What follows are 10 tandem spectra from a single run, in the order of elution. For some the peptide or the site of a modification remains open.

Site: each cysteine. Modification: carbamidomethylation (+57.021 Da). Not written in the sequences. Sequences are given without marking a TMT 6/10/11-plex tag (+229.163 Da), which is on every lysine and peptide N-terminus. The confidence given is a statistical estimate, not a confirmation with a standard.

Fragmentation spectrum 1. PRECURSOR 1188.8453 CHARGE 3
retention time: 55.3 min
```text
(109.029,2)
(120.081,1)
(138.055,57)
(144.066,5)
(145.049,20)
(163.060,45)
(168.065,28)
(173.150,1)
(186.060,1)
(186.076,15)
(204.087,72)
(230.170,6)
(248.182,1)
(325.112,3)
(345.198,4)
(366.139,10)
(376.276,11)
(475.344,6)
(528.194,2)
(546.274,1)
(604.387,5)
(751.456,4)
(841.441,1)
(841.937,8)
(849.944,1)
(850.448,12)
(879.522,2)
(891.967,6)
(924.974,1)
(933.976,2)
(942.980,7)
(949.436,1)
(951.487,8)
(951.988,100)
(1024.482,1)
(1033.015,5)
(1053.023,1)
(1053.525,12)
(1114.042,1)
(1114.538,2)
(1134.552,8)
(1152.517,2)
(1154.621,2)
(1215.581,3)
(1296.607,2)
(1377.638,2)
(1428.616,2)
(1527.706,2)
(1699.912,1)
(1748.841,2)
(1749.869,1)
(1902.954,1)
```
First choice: DSN[Glycan:HexNAc2Hex9]SSTQFEVK (prob. 90%)
Observed mass: 3563.514 Da
Ion assignments: {"Y1^2+": 951.988, "HexNAc oxonium": 204.087, "HexNAc fragment oxonium": 138.055, "HexNAc-2H2O oxonium": 168.065, "HexNAc-H2O oxonium": 186.076, "Y0^2+": 850.448, "Y2^2+": 1053.525, "y1": 376.276, "HexHexNAc oxonium": 366.139, "Y3^2+": 1134.552, "y2": 475.344, "whole tag": 230.170, "y3": 604.387, "HexNAc fragment oxonium": 144.066, "b1": 345.198, "y4": 751.456, "Y4^2+": 1215.581, "Y5^2+": 1296.607, "Hex2HexNAc oxonium": 528.194, "y5": 879.522, "y8": 1154.621, "Y1": 1902.954, "b3": 546.274, "Imm-F": 120.081, "Y0": 1699.912, "b7": 949.436}

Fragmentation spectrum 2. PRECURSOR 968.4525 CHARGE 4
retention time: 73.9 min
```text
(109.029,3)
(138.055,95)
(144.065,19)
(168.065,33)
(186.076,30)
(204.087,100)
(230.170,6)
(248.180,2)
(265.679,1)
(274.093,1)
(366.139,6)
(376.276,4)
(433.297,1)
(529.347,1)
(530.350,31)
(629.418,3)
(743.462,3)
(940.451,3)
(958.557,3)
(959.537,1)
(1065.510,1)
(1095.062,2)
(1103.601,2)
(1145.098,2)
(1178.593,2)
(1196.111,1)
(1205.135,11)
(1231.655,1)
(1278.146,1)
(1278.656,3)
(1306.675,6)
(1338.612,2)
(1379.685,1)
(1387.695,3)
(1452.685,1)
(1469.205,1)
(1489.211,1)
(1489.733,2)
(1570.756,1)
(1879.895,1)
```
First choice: NSSLCALCIGSANVPGK carrying about 1664 Da of N-glycan of unsettled composition, taking the precursor as the M+1 isotope peak (prob. 90%)
Observed mass: 3869.781 Da
Ion assignments: {"HexNAc oxonium": 204.087, "HexNAc fragment oxonium": 138.055, "HexNAc-2H2O oxonium": 168.065, "y3": 530.350, "HexNAc-H2O oxonium": 186.076, "HexNAc fragment oxonium": 144.065, "Y1^2+": 1205.135, "Y2^2+": 1306.675, "HexHexNAc oxonium": 366.139, "whole tag": 230.170, "y1": 376.276, "y8": 958.557, "y4": 629.418, "y5": 743.462, "Y3^2+": 1387.695, "y2": 433.297, "y3^2+": 265.679}

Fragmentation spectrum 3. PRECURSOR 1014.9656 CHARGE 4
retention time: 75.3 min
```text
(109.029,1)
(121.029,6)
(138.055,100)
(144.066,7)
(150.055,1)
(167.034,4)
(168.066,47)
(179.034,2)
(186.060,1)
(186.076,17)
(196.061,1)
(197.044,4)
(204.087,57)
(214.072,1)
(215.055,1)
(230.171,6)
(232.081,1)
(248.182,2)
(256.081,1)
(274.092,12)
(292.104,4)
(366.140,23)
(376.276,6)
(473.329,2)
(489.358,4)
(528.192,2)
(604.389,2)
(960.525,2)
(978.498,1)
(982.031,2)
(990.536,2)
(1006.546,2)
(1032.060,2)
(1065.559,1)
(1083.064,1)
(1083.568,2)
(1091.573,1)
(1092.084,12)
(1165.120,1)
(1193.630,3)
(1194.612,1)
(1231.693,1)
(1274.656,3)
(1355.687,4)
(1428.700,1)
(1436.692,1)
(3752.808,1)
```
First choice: YENLSAINNQDIK, glycosylated (about 2077 Da of glycan, composition uncertain) (prob. 90%)
Observed mass: 4055.833 Da
Ion assignments: {"HexNAc fragment oxonium": 138.055, "HexNAc oxonium": 204.087, "HexNAc-2H2O oxonium": 168.066, "HexHexNAc oxonium": 366.140, "HexNAc-H2O oxonium": 186.076, "Y1^2+": 1092.084, "HexNAc fragment oxonium": 144.066, "whole tag": 230.171, "y1": 376.276, "y2": 489.358, "Y4^2+": 1355.687, "Y3^2+": 1274.656, "Y2^2+": 1193.630, "Y0^2+": 990.536, "y6": 960.525, "Hex2HexNAc oxonium": 528.192, "y3": 604.389, "Y1+Fuc^2+": 1165.120, "Y5^2+": 1436.692, "y9": 1231.693}

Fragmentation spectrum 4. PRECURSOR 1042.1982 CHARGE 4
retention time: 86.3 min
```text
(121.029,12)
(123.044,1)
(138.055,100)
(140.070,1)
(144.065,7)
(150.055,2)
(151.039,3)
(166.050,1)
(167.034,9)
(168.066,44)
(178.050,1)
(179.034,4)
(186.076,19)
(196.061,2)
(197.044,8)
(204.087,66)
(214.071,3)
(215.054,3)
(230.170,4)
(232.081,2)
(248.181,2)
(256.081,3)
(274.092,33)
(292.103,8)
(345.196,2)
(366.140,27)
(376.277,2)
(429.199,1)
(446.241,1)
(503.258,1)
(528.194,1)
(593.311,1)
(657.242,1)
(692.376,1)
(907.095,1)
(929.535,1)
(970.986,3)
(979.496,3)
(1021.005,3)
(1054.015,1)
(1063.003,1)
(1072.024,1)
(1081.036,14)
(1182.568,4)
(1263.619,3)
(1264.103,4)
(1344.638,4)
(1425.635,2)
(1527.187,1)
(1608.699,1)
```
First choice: DTFVNASQSLYGSSPR with an N-glycan of about 2206 Da, composition not settled, taking the precursor as the M+2 isotope peak (prob. 90%)
Observed mass: 4164.764 Da
Ion assignments: {"HexNAc fragment oxonium": 138.055, "HexNAc oxonium": 204.087, "HexNAc-2H2O oxonium": 168.066, "NeuAc-H2O oxonium": 274.092, "HexHexNAc oxonium": 366.140, "HexNAc-H2O oxonium": 186.076, "Y1^2+": 1081.036, "NeuAc oxonium": 292.103, "HexNAc fragment oxonium": 144.065, "Y4^2+": 1344.638, "Y2^2+": 1182.568, "whole tag": 230.170, "Y3^2+": 1263.619, "Y0^2+": 979.496, "Y5^2+": 1425.635, "b1": 345.196, "b4": 692.376, "HexHexNAcNeuAc oxonium": 657.242, "Hex2HexNAc oxonium": 528.194, "b2": 446.241, "b3": 593.311, "y5": 503.258}

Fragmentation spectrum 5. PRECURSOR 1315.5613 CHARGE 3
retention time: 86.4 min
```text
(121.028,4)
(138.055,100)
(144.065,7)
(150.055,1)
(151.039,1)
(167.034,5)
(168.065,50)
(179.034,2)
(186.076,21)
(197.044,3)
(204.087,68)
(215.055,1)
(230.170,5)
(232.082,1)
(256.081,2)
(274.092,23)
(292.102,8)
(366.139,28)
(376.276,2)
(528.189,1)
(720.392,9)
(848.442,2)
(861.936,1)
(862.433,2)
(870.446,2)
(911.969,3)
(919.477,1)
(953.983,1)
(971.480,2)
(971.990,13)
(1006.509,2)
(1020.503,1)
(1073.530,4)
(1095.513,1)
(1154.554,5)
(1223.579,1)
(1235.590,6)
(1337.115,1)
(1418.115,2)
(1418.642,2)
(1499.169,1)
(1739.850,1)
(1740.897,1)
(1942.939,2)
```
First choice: FGN[Glycan:HexNAc4Hex5NeuAc2]WSAQPSCK (prob. 90%)
From protein: Beta-2-glycoprotein 1 (APOH, P33703) | Protein's organism: Canis lupus | Observed mass: 3943.662 Da
Ion assignments: {"HexNAc fragment oxonium": 138.055, "HexNAc oxonium": 204.087, "HexNAc-2H2O oxonium": 168.065, "HexHexNAc oxonium": 366.139, "NeuAc-H2O oxonium": 274.092, "HexNAc-H2O oxonium": 186.076, "Y1^2+": 971.990, "y4": 720.392, "NeuAc oxonium": 292.102, "HexNAc fragment oxonium": 144.065, "Y3^2+": 1154.554, "whole tag": 230.170, "Y2^2+": 1073.530, "Y1": 1942.939, "Y0^2+": 870.446, "y7": 1006.509, "y5": 848.442, "y1": 376.276, "y6": 919.477, "Hex2HexNAc oxonium": 528.189, "b7": 1020.503}

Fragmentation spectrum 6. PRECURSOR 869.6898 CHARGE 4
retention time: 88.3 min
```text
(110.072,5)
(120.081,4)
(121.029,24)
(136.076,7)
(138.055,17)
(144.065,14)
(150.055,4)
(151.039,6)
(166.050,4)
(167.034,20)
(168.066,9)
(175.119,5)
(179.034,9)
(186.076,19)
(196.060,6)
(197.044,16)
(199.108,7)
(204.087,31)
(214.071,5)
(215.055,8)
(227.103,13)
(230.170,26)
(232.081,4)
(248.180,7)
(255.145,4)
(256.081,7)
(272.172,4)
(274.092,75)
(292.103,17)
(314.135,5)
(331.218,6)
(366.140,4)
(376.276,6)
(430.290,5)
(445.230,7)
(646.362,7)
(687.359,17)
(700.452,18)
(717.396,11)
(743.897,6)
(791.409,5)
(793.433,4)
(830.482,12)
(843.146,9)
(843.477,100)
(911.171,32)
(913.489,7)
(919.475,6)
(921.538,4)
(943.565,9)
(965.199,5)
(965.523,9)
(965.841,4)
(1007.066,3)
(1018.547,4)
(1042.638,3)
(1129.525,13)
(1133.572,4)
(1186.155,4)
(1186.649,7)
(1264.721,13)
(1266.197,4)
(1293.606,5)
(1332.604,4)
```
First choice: TVSEALLVKPTEDGNIMPR plus O-linked sugar of composition HexNAc1Hex1NeuAc2 (+947.323 Da), site not determined (prob. 90%)
Observed mass: 3474.730 Da
Ion assignments: {"Y0^3+": 843.477, "NeuAc-H2O oxonium": 274.092, "Y1^3+": 911.171, "HexNAc oxonium": 204.087, "whole tag": 230.170, "HexNAc-H2O oxonium": 186.076, "b9^2+": 700.452, "y6": 687.359, "NeuAc oxonium": 292.103, "HexNAc fragment oxonium": 138.055, "HexNAc fragment oxonium": 144.065, "Y0^2+": 1264.721, "y10": 1129.525, "b6": 830.482, "b5": 717.396, "HexNAc-2H2O oxonium": 168.066, "b7": 943.565, "b4": 646.362, "PT internal": 199.108, "b1": 331.218, "y11^2+": 743.897, "b2": 430.290, "y1": 175.119, "y2": 272.172, "HexHexNAc oxonium": 366.140, "b13^2+": 921.538, "y12^2+": 793.433, "y2-17": 255.145, "b8": 1042.638, "b15^2+": 1007.066}

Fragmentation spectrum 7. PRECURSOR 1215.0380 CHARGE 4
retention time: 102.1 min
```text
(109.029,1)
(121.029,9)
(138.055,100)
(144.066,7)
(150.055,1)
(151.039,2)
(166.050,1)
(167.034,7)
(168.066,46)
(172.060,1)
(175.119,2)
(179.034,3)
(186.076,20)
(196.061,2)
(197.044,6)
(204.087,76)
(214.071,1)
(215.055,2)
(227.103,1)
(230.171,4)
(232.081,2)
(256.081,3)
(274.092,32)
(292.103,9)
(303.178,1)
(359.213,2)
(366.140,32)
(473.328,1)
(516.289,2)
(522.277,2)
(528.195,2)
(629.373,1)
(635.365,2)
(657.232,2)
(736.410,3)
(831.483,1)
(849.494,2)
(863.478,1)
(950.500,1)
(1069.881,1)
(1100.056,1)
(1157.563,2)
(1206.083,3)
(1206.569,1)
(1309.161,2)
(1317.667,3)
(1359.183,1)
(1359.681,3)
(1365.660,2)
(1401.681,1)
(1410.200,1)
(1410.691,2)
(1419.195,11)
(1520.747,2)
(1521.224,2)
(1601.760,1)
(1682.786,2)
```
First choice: EYLTIGNQCVYNSSFLNVQR carrying about 2223 Da of N-glycan of unsettled composition (prob. 90%)
Observed mass: 4856.123 Da
Ion assignments: {"HexNAc fragment oxonium": 138.055, "HexNAc oxonium": 204.087, "HexNAc-2H2O oxonium": 168.066, "HexHexNAc oxonium": 366.140, "HexNAc-H2O oxonium": 186.076, "Y1^2+": 1419.195, "HexNAc fragment oxonium": 144.066, "whole tag": 230.171, "Y0^2+": 1317.667, "b4": 736.410, "Y2^2+": 1520.747, "b5": 849.494, "b3": 635.365, "b2": 522.277, "y1": 175.119, "b1": 359.213, "Hex2HexNAc oxonium": 528.195, "Y4^2+": 1682.786, "y4": 516.289, "Y3^2+": 1601.760, "y2": 303.178, "y8": 950.500, "y5": 629.373, "b5-18": 831.483, "y7": 863.478}

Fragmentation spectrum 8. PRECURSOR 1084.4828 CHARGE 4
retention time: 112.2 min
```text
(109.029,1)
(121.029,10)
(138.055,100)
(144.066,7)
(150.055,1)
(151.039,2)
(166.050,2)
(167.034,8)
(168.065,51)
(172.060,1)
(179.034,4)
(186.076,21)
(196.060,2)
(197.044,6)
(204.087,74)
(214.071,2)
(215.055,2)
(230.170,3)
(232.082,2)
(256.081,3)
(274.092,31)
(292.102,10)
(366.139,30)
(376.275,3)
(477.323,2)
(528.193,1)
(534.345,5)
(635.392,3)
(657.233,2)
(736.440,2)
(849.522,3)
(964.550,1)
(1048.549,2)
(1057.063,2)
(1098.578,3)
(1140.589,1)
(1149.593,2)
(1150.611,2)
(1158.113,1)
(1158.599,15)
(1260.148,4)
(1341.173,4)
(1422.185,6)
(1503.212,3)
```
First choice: GNQTWFWDLTTGTK carrying about 2222 Da of N-glycan of unsettled composition (prob. 90%)
Observed mass: 4333.902 Da
Ion assignments: {"HexNAc fragment oxonium": 138.055, "HexNAc oxonium": 204.087, "HexNAc-2H2O oxonium": 168.065, "NeuAc-H2O oxonium": 274.092, "HexHexNAc oxonium": 366.139, "HexNAc-H2O oxonium": 186.076, "Y1^2+": 1158.599, "NeuAc oxonium": 292.102, "HexNAc fragment oxonium": 144.066, "Y4^2+": 1422.185, "y3": 534.345, "Y3^2+": 1341.173, "Y2^2+": 1260.148, "y1": 376.275, "y4": 635.392, "y6": 849.522, "Y5^2+": 1503.212, "whole tag": 230.170, "y5": 736.440, "HexHexNAcNeuAc oxonium": 657.233, "Y0^2+": 1057.063, "y2": 477.323, "Hex2HexNAc oxonium": 528.193, "y7": 964.550}

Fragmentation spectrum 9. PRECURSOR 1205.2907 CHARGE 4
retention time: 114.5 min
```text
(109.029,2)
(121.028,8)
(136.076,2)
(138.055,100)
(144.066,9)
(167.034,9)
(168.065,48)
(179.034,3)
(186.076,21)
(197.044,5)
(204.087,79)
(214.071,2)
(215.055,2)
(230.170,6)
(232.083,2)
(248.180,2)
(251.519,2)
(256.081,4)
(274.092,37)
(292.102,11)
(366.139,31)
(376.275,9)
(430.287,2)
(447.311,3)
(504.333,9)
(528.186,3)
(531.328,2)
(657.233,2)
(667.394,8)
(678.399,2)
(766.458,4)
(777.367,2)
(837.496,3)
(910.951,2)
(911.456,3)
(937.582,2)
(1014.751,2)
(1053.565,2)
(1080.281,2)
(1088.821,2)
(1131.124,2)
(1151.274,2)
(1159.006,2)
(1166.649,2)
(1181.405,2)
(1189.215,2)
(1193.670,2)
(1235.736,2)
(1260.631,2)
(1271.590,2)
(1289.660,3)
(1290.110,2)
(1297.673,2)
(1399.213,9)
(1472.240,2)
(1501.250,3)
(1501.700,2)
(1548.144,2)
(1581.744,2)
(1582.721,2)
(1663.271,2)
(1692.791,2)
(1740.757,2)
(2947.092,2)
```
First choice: SLTFN[Glycan:HexNAc4Hex6Fuc1NeuAc1]ETYQDISEAVYGAK with an M+2 precursor (prob. 90%)
Observed mass: 4817.134 Da (M+2 peak)
Ion assignments: {"HexNAc fragment oxonium": 138.055, "HexNAc oxonium": 204.087, "HexNAc-2H2O oxonium": 168.065, "NeuAc-H2O oxonium": 274.092, "HexHexNAc oxonium": 366.139, "HexNAc-H2O oxonium": 186.076, "NeuAc oxonium": 292.102, "HexNAc fragment oxonium": 144.066, "y3": 504.333, "y1": 376.275, "Y1^2+": 1399.213, "y4": 667.394, "whole tag": 230.170, "y5": 766.458, "y2": 447.311, "Hex2HexNAc oxonium": 528.186, "y6": 837.496, "b4": 678.399, "y9": 1166.649, "y8": 1053.565, "Imm-Y": 136.076, "b3": 531.328, "b2": 430.287, "Y1+Fuc^2+": 1472.240, "Y0^2+": 1297.673, "HexHexNAcNeuAc oxonium": 657.233}

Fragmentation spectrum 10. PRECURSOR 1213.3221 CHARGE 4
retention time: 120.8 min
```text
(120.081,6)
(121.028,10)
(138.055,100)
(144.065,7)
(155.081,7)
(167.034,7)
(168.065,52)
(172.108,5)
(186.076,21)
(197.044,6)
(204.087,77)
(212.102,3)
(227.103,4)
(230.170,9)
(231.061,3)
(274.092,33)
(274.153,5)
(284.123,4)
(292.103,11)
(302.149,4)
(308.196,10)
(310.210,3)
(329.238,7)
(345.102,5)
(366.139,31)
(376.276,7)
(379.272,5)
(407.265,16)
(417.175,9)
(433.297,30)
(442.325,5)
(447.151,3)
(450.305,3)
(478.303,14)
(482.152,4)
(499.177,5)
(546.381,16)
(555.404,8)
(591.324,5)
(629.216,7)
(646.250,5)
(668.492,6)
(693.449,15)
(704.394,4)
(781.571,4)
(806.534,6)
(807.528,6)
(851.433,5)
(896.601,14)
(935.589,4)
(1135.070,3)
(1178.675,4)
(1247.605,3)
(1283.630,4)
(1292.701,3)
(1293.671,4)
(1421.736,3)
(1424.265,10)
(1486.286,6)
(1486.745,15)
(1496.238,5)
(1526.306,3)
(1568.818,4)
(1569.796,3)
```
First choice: no confident match
Observed mass: 4849.259 Da

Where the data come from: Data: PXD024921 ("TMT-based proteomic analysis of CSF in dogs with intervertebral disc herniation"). The sample under study is from Canis lupus familiaris. Proteins were cut into peptides with trypsin. Instrument = Q Exactive Plus.